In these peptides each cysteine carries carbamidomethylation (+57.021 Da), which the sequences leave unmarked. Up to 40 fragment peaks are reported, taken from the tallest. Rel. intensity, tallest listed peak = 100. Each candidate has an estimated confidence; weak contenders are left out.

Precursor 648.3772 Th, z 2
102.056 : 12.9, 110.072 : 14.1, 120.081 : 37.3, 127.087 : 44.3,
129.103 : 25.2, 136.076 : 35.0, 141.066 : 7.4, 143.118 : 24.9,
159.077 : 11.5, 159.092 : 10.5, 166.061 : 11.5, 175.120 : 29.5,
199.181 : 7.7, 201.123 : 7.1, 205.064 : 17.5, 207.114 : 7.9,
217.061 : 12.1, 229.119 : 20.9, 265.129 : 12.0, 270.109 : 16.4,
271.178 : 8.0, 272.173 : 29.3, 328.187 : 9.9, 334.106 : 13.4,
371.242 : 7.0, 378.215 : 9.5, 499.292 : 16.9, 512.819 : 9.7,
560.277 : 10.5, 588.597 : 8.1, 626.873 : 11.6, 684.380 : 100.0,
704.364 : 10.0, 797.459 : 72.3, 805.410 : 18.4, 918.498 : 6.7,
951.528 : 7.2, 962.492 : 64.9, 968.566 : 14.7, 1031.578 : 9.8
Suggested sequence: IDVK[Carbamyl]LGQQVPR
ID confidence: 0.90
Mods: carbamylation on K4; Calculated mass: 1294.7357 Da; Matched intensity: 38%; Bond coverage: 8 of 10; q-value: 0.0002; Order not fixed by the main ion series: I1-D2, G6-Q7
Assignments:
684.380  y6
797.459  b7
175.120  y1
272.173  y2
229.119  b2
499.292  b4
968.566  y8
328.187  b3
201.123  a2
371.242  y3

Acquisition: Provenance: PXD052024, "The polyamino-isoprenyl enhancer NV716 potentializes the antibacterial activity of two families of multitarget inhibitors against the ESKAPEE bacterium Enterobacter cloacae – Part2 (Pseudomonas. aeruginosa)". The sample derives from Pseudomonas aeruginosa BWHPSA046. Conditions of this sample: strain: PAO1; material: total cell lysate; extract: streptavidin enrichment of desthiobiotin-clicked proteins. Cleavage enzyme: trypsin. For these measurements the instrument was Q Exactive Plus. The peak lists were processed by MaxQuant, which moves fragments of known charge to their 1+ m/z.